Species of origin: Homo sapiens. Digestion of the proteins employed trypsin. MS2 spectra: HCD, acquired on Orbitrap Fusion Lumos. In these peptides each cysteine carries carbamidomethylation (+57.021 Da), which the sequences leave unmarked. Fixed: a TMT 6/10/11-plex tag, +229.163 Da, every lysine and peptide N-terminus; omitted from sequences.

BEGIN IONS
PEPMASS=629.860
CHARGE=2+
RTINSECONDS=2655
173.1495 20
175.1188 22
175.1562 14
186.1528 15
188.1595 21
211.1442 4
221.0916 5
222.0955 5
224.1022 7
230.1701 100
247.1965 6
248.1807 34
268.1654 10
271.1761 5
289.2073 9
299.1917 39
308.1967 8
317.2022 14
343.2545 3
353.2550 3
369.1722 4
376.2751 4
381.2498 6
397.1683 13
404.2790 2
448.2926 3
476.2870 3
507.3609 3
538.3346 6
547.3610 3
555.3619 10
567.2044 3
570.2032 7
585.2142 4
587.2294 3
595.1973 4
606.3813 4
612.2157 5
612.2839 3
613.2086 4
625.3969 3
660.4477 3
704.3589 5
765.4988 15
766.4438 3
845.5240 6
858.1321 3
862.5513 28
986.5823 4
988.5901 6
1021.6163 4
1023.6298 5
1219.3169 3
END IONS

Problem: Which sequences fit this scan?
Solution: {"S(+79.97)PPLPAVIR": "99%"}

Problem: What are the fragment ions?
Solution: 175.1188 = y1, 230.1701 = whole tag, 268.1654 = internal-PAV, 271.1761 = y2-17, 308.1967 = internal-PPL, 369.1722 = a1, 381.2498 = internal-LPAV, 397.1683 = b1, 476.2870 = internal-PPLPA, 538.3346 = y5-17, 555.3619 = y5, 606.3813 = b4-98, 704.3589 = b4, 765.4988 = y7, 845.5240 = y8-17, 862.5513 = y8

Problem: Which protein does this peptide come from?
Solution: ATPase MORC2 (MORC2, Q9Y6X9), residues 615 to 623.

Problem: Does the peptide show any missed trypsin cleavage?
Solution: No site was missed.

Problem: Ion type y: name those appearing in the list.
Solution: y1, y5, y7 and y8.